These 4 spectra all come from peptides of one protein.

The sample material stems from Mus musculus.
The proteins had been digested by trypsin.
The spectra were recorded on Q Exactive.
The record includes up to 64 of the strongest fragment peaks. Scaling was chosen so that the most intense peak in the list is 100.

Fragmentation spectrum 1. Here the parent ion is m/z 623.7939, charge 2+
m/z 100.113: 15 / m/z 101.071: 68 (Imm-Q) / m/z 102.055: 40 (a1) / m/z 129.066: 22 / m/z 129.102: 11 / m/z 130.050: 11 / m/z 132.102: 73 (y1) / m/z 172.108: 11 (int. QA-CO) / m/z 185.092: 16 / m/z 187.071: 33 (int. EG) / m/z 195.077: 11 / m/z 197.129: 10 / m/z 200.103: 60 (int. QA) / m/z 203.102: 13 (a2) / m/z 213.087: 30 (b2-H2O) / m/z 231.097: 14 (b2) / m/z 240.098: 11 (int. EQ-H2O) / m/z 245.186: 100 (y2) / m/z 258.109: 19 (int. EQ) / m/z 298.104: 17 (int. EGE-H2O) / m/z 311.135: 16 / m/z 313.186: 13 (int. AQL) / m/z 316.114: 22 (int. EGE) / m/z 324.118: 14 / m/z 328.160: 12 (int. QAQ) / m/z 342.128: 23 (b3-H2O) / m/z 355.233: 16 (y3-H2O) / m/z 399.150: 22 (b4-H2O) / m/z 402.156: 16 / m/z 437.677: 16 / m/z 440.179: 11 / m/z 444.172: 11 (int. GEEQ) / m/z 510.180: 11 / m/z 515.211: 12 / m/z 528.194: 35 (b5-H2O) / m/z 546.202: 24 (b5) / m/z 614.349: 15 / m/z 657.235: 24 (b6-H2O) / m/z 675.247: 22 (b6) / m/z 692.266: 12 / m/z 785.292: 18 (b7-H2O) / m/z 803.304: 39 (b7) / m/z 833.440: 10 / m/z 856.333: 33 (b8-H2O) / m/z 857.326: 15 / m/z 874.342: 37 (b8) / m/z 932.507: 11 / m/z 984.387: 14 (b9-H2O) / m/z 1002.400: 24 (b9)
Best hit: ETEGEEQAQLL
Reliability: 0.99

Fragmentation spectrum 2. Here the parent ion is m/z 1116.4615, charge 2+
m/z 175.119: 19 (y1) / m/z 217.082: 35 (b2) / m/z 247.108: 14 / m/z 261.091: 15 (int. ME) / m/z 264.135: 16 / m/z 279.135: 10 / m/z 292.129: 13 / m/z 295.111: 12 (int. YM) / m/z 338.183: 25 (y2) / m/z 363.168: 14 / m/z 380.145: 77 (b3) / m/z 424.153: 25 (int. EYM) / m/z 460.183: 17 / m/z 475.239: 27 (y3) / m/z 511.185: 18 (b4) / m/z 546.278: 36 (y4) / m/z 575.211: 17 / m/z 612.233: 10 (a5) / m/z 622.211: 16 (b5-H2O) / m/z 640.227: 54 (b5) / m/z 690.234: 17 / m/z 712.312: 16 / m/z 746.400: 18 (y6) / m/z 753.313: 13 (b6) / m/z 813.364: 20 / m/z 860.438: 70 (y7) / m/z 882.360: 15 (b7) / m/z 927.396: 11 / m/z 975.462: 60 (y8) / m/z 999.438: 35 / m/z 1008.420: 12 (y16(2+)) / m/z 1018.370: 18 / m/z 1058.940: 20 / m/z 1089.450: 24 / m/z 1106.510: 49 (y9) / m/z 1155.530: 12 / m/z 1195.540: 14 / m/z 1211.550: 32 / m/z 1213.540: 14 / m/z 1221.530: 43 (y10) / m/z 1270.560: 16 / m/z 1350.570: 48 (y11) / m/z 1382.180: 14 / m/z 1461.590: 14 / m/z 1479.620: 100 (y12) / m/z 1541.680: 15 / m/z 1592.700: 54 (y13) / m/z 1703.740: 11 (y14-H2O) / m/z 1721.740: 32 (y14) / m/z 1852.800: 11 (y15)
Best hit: SEYMEIEEDMN(deam)NSIAHYR
Reliability: 0.98

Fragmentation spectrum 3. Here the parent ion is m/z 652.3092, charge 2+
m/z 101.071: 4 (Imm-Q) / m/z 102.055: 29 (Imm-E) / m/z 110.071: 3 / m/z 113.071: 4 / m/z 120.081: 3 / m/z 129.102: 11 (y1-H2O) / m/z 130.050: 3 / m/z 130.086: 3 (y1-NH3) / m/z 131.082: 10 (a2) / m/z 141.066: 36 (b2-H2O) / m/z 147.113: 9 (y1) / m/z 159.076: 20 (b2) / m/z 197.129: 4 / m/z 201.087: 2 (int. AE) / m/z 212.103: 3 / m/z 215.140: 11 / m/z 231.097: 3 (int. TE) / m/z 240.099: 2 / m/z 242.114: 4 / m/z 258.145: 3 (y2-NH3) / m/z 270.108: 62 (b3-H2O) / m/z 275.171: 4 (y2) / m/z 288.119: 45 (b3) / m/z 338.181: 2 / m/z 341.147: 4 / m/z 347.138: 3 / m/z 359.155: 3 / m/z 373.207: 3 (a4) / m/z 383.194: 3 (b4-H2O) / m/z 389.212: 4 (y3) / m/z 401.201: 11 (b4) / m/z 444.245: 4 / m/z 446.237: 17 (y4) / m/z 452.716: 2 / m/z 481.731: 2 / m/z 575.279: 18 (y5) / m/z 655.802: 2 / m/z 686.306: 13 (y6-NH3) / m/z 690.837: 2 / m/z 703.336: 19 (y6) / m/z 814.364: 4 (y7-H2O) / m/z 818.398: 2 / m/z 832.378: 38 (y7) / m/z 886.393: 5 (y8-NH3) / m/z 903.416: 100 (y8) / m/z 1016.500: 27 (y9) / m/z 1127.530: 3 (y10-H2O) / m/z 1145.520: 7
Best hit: GTEIAEQEGNQK
Reliability: 0.99

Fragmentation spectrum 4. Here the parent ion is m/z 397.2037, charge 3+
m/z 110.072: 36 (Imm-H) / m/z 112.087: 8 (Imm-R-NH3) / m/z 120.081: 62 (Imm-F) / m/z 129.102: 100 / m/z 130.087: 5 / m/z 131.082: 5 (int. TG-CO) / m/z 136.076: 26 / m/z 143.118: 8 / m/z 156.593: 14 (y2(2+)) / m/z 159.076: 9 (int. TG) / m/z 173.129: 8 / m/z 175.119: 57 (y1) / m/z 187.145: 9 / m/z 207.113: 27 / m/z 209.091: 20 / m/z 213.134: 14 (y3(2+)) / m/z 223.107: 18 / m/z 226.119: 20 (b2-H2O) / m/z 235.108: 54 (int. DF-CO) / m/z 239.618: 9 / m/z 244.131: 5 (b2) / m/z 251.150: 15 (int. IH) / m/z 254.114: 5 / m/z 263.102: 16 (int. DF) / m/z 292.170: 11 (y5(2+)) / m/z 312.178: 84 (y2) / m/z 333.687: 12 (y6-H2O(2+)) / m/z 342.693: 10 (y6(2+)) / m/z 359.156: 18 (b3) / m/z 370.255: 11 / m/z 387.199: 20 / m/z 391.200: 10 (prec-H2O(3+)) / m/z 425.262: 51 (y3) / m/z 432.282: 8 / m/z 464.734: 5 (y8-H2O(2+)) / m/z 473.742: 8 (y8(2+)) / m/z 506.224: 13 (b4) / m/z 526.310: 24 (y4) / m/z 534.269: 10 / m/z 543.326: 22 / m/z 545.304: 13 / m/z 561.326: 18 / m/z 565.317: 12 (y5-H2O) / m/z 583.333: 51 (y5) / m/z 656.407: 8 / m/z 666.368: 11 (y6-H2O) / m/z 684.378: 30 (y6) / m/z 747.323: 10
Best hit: DKDFTGTIHR
Reliability: 0.99

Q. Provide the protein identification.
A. Potassium voltage-gated channel subfamily A member 1 (Kcna1, P16388).

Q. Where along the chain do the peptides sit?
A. DKDFTGTIHR (195-204), GTEIAEQEGNQK (270-281), ETEGEEQAQLL (418-428), SEYMEIEEDMNNSIAHYR (452-469).

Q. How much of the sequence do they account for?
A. They cover 51 of 495 residues (10%).